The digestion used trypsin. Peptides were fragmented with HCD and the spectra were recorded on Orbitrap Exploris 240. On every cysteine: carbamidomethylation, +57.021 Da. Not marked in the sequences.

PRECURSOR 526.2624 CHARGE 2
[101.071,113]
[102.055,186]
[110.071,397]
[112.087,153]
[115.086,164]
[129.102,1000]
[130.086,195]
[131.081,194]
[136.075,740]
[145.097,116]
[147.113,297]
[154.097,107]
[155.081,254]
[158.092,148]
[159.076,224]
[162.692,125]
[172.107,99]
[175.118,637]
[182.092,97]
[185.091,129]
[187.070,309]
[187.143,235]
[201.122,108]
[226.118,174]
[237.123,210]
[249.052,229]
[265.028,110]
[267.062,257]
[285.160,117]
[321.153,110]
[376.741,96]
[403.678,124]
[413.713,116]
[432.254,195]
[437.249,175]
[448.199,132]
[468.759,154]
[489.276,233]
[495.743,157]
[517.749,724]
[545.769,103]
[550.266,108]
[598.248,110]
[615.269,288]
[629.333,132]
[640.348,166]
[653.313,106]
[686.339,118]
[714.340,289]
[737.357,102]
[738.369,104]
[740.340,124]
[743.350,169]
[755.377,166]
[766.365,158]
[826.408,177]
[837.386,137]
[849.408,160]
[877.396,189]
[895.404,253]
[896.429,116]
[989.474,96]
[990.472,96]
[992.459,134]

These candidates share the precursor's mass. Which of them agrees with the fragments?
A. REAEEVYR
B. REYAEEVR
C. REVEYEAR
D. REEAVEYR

A, which is REAEEVYR. Matched b and y ions: 7 for A, 4 for B, 4 for C and 5 for D.

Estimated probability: 0.98
Peak annotations:
m/z 175.12: y1
m/z 437.25: y3
m/z 766.37: y6
m/z 895.40: y7
m/z 615.27: b5
m/z 714.34: b6
m/z 877.40: b7
m/z 158.09: y1-17
m/z 321.15: y2-17
m/z 598.25: b5-17
m/z 686.34: a6
m/z 849.41: a7
m/z 517.75: parent-17(2+)
m/z 102.06: imm(E)
m/z 112.09: imm(R-17)
m/z 136.08: imm(Y)